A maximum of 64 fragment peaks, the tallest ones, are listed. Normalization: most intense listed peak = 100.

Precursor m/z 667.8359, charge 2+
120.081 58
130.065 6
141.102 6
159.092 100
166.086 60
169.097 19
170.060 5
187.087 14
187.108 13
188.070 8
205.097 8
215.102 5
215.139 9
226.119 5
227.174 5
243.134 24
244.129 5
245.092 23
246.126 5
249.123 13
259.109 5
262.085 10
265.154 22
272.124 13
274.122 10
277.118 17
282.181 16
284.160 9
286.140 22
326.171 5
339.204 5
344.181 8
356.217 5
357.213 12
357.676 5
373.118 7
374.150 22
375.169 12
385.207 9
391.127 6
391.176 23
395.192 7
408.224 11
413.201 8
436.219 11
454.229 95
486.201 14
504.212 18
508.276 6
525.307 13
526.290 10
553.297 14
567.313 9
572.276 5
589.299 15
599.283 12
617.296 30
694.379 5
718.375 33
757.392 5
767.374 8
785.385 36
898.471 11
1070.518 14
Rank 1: LETC[Carbamidomethyl]LPALGDVF - 0.99
Chemical formula: C60H95N13O19S | Error: -1.2 ppm | Explained intensity: 57% | Bonds covered: 8 of 11 | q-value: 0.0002 | Organism: Homo sapiens | Neutral mass: 1333.657 Da
Peak annotations: 166.086 y1; 265.154 y2; 718.375 y7; 243.134 b2; 344.181 b3; 504.212 b4; 617.296 b5; 785.385 b7; 898.471 b8; 1070.518 b10; 326.171 b3-H2O; 486.201 b4-H2O; 599.283 b5-H2O; 767.374 b7-H2O; 215.139 a2; 589.299 a5; 757.392 a7; 272.124 int(GDV); 282.181 int(LPA); 286.140 int(LGD); 339.204 int(PALG); 373.118 int(ETC[Carbamidomethyl]-H2O); 375.169 int(TC[Carbamidomethyl]L); 385.207 int(LGDV); 391.127 int(ETC[Carbamidomethyl]); 454.229 int(PALGD); 553.297 int(PALGDV); 120.081 Imm-F

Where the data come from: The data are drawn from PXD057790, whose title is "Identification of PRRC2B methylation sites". The sample originates from Homo sapiens. The sample: strain: HEK 293T; extract: chymotrypsin digest. Protease: chymotrypsin. Acquired on Q Exactive with HCD.